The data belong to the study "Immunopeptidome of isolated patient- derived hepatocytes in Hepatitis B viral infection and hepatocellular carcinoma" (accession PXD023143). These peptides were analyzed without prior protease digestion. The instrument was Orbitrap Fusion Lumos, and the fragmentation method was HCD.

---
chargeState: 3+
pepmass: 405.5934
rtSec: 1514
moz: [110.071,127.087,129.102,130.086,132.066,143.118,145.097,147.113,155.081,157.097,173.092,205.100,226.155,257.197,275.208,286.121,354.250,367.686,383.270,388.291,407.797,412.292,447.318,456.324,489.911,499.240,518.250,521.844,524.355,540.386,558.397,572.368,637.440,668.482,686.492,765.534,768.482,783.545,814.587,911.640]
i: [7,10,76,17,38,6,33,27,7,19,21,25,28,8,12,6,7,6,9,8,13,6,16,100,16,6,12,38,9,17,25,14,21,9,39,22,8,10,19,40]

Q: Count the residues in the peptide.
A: 11 residues long.

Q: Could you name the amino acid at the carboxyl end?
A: Lysine, written K.

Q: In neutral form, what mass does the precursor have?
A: A neutral mass of 1213.758 Da follows from (m/z − 1.00728) × 3.

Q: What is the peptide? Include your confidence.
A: ATMPKKGILKK
Reliability: 0.99
Alternatives: -

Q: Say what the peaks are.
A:
y1 +K 147.113
y2 +K 275.208
y3 +L 388.291
y5 +GI 558.397
y6 +K 686.492
y7 +K 814.587
y7++ 407.797
y8 +P 911.640
y8++ 456.324
y9++ +M 521.844
y10++ +T 572.368
b2 +AT 173.092
y1-H2O 129.102
y1-NH3 130.086
y2-H2O 257.197
b2-H2O 155.081
b3-H2O 286.121
a2 145.097
internal PK 226.155
internal PKK 354.250
internal KGIL 412.292
internal PKKGI 524.355
internal PKKGIL 637.440

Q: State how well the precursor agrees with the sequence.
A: The computed m/z is 405.5933; the error is therefore +0.3 ppm.

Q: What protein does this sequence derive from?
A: NUAK family SNF1-like kinase 1 (NUAK1, O60285), residues 460 to 470.